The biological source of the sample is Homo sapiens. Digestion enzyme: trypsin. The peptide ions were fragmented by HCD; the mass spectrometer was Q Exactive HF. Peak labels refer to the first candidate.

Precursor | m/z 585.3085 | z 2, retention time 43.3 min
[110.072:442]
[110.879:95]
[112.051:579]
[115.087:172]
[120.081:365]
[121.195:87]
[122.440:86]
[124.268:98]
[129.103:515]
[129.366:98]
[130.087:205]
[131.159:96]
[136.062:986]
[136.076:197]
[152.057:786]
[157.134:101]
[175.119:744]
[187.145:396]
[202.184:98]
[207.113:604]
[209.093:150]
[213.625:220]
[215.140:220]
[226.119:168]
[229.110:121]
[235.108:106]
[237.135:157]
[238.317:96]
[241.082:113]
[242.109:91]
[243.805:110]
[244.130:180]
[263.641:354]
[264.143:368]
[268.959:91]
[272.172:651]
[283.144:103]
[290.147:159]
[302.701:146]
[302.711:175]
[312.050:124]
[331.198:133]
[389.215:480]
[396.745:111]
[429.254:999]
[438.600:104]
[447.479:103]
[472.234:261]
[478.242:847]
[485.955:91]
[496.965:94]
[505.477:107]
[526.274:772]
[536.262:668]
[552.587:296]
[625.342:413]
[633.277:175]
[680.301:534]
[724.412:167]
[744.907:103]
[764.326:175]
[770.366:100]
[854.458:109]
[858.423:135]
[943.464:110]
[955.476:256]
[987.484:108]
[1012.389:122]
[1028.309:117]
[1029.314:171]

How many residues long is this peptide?
Its length is 10 residues.

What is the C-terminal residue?
Arginine (R)

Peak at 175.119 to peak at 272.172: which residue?
The interval measures 97.053 and matches proline (P), residue mass 97.053.

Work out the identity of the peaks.
175.119 -> y(1) +R | 272.172 -> y(2) +P | 633.277 -> y(5) +PPS[Phospho] | 858.423 -> y(7) +PK | 955.476 -> y(8) +P | 478.242 -> y(8)++ | 215.140 -> b(2) +TL | 429.254 -> y(8)-H3PO4++ | 526.274 -> y(9)-NH3++ | 187.145 -> a(2)

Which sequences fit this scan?
TLPPKPPS[Phospho]PR
Probability: 99%

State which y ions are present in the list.
y1, y2, y5, y7 and y8.

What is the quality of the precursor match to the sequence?
The calculated m/z equals 585.3076; accordingly, the error equals +1.6 ppm.

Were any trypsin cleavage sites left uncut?
No missed sites.

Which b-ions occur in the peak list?
b2.